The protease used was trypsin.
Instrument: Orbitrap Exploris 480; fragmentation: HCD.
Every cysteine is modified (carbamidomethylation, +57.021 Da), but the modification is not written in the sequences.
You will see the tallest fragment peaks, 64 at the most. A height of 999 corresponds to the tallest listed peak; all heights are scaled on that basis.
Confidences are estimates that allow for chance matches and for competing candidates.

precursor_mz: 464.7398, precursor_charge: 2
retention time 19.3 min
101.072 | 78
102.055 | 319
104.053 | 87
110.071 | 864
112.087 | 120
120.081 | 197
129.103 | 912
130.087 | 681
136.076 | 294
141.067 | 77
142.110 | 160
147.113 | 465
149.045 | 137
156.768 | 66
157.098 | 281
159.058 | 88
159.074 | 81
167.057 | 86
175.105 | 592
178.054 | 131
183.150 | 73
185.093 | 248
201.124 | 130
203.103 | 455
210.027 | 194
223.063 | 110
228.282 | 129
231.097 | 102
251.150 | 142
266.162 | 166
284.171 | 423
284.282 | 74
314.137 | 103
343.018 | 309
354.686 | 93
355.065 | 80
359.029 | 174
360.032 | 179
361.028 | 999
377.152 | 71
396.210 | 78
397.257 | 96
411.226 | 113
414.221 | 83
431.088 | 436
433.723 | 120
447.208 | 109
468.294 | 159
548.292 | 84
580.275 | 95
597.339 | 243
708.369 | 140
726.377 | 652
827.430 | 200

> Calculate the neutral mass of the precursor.
Neutral mass = 2 × (m/z − 1.00728) = 927.465 Da.

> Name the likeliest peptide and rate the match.
TTEEALHK, 99%

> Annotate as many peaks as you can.
129.103	y1-H2O
110.071	H immonium
130.087	y1-NH3
726.377	y6
175.105	a2
147.113	y1
203.103	b2
284.171	y2
102.055	E immonium
185.093	b2-H2O
597.339	y5
827.430	y7
266.162	y2-H2O
468.294	y4
251.150	int(LH)
708.369	y6-H2O
314.137	b3-H2O
231.097	int(TE)
397.257	y3
354.686	y6-H2O(2+)
414.221	y7(2+)

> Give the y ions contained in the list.
y1, y2, y3, y4, y5, y6 and y7.

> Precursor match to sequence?
The mass error is -1.2 ppm, as the calculated m/z is 464.7404.

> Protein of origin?
Glycylpeptide N-tetradecanoyltransferase (101735807, A0A8R2AJZ5), residues 80 to 87.